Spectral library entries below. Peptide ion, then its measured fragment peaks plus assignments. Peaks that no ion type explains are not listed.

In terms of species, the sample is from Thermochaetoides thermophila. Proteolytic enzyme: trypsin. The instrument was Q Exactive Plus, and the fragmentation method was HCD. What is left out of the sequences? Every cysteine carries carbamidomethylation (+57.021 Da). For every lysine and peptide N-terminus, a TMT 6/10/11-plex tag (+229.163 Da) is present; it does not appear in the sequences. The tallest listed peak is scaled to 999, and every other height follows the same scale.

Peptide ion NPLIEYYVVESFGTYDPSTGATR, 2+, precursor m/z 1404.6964
175.12: 36 = y1
183.15: 14 = internal PL-CO
211.14: 29 = internal PL
230.17: 146 = tag ion
276.17: 12 = y2
316.22: 75 = a1
324.23: 18 = internal PLI
344.21: 296 = b1
404.22: 18 = y4
441.27: 61 = b2
453.27: 11 = internal PLIE
505.27: 16 = y5
526.35: 61 = a3
537.32: 11 = b3-NH3
554.35: 224 = b3
616.33: 19 = internal PLIEY
639.44: 36 = a4
667.43: 159 = b4
671.35: 41 = y7-H2O
672.33: 45 = y7-NH3
689.36: 999 = y7
768.48: 26 = a5
779.40: 13 = internal PLIEYY
787.36: 16 = y8-NH3
796.47: 189 = b5
804.39: 17 = y8
931.54: 29 = a6
959.54: 138 = b6
967.44: 12 = y9
1094.60: 18 = a7
1122.60: 99 = b7
1125.51: 32 = y11
1221.67: 78 = b8
1272.58: 18 = y12
1320.73: 35 = b9
1359.60: 41 = y13
1396.19: 23 = precursor-NH3^2
1488.66: 37 = y14
1587.72: 35 = y15
Probability: 99%

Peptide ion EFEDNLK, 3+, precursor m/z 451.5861
102.05: 19 = E immonium
120.08: 108 = F immonium
230.08: 24 = internal DN
230.17: 239 = tag ion
331.22: 72 = a1
359.21: 362 = b1
359.25: 15 = y1-NH3
376.27: 999 = y1
478.29: 118 = a2
488.27: 40 = b2-H2O
489.36: 194 = y2
506.28: 452 = b2
586.38: 134 = y3-NH3
603.40: 38 = y3
607.33: 72 = a3
617.31: 14 = b3-H2O
635.32: 207 = b3
701.40: 104 = y4-NH3
718.43: 14 = y4
732.34: 56 = b4-H2O
750.35: 405 = b4
836.40: 49 = a5
846.38: 37 = b5-H2O
847.37: 64 = b5-NH3
864.39: 205 = b5
Probability: 99%